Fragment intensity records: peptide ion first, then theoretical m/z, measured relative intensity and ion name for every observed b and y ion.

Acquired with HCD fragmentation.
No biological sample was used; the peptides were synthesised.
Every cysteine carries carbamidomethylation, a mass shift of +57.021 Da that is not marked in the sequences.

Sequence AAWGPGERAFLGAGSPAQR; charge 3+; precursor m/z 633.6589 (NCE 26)
143.0815:50 (b2)
175.1190:10 (y1)
236.1373:60 (y4(2+))
279.6534:20 (y5(2+))
329.1608:80 (b3)
372.1934:20 (y8(2+))
386.1823:210 (b4)
428.7354:20 (y9(2+))
448.7223:10 (b9(2+))
471.2674:180 (y4)
522.2565:40 (b10(2+))
558.2994:60 (y5)
578.7985:40 (b11(2+))
607.3093:40 (b12(2+))
615.3209:240 (y6)
615.8387:30 (y12(2+))
642.8278:20 (b13(2+))
671.3386:10 (b14(2+))
680.3600:20 (y13(2+))
686.3580:70 (y7)
708.8707:40 (y14(2+))
743.3795:320 (y8)
757.3972:819 (y15(2+))
785.9079:999 (y16(2+))
856.4636:50 (y9)
878.9475:200 (y17(2+))
896.4373:20 (b9)
914.4661:20 (y18(2+))
1043.5057:50 (b10)
1156.5898:30 (b11)
1213.6113:10 (b12)

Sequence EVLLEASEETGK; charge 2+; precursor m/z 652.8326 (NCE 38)
147.1128:130 (y1)
204.1343:280 (y2)
229.1183:999 (b2)
305.1819:669 (y3)
342.2024:260 (b3)
434.2245:310 (y4)
455.2864:20 (b4)
563.2672:200 (y5)
650.2991:360 (y6)
721.3363:559 (y7)
850.3788:529 (y8)
963.4630:290 (y9)
1076.5470:140 (y10)

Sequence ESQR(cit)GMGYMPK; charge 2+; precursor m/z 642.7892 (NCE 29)
147.1128:60 (y1)
217.0819:20 (b2)
244.1656:799 (y2)
345.1405:30 (b3)
375.2061:200 (y3)
534.7519:30 (y9(2+))
538.2694:50 (y4)
578.2679:10 (y10(2+))
595.2908:460 (y5)
726.3314:150 (y6)
783.3528:999 (y7)
940.4379:90 (y8)
1068.4965:20 (y9)

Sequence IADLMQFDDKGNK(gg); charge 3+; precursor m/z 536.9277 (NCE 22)
185.1284:380 (b2)
261.1557:120 (y1)
300.1554:170 (b3)
338.1747:20 (y5(2+))
375.1987:20 (y2)
395.6881:20 (y6(2+))
413.2395:70 (b4)
432.2201:20 (y3)
469.2223:60 (y7(2+))
533.2516:100 (y8(2+))
544.2800:50 (b5)
560.3151:20 (y4)
598.7719:290 (y9(2+))
655.3139:120 (y10(2+))
672.3385:70 (b6)
674.8137:20 (b12(2+))
675.3420:80 (y5)
712.8274:999 (y11(2+))
748.3459:859 (y12(2+))
790.3690:130 (y6)
937.4374:170 (y7)
1049.4608:20 (b9)
1065.4960:50 (y8)
1196.5365:10 (y9)

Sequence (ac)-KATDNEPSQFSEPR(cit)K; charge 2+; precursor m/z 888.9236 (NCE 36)
147.1128:290 (y1)
171.1128:360 (b1)
242.1499:569 (b2)
304.1979:100 (y2)
343.1976:200 (b3)
401.2507:999 (y3)
458.2245:400 (b4)
530.2933:40 (y4)
572.2675:140 (b5)
617.3253:50 (y5)
701.3101:250 (b6)
764.3937:30 (y6)
979.4843:40 (y8)
1013.4534:50 (b9)
1076.5371:380 (y9)
1376.5964:110 (b12)

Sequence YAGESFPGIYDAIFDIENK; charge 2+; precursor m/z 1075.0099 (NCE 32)
235.1077:260 (b2)
261.1557:260 (y2)
292.1292:240 (b3)
390.1983:170 (y3)
421.1718:80 (b4)
503.2824:230 (y4)
508.2038:140 (b5)
618.3093:200 (y5)
747.8774:190 (y13(2+))
765.3777:330 (y6)
878.4618:170 (y7)
949.4989:240 (y8)
993.4782:110 (y18(2+))
1064.5259:90 (y9)
1227.5892:370 (y10)
1397.6947:150 (y12)
1494.7474:999 (y13)
1641.8159:70 (y14)

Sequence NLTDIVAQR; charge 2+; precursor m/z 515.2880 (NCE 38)
175.1190:400 (y1)
228.1343:370 (b2)
303.1775:120 (y2)
329.1819:80 (b3)
374.2146:430 (y3)
444.2089:40 (b4)
473.2831:609 (y4)
586.3671:759 (y5)
701.3940:519 (y6)
802.4418:999 (y7)
915.5258:20 (y8)

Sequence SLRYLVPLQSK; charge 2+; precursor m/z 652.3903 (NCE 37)
147.1128:200 (y1)
201.1234:40 (b2)
234.1448:410 (y2)
317.1896:30 (b5(2+))
357.2245:120 (b3)
362.2034:110 (y3)
366.7238:20 (b6(2+))
415.2502:150 (b7(2+))
475.2875:50 (y4)
520.2878:70 (b4)
572.3402:260 (y5)
633.3719:360 (b5)
671.4086:30 (y6)
732.4403:999 (b6)
784.4927:10 (y7)
829.4930:40 (b7)
942.5771:360 (b8)
1070.6357:140 (b9)
1157.6677:20 (b10)

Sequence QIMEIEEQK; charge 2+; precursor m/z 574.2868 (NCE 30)
147.1128:150 (y1)
242.1499:200 (b2)
275.1714:230 (y2)
373.1904:30 (b3)
404.2140:170 (y3)
453.7155:80 (y7(2+))
502.2330:30 (b4)
533.2566:480 (y4)
646.3406:629 (y5)
744.3597:10 (b6)
775.3832:539 (y6)
906.4237:999 (y7)
1001.4608:20 (b8)
1019.5078:70 (y8)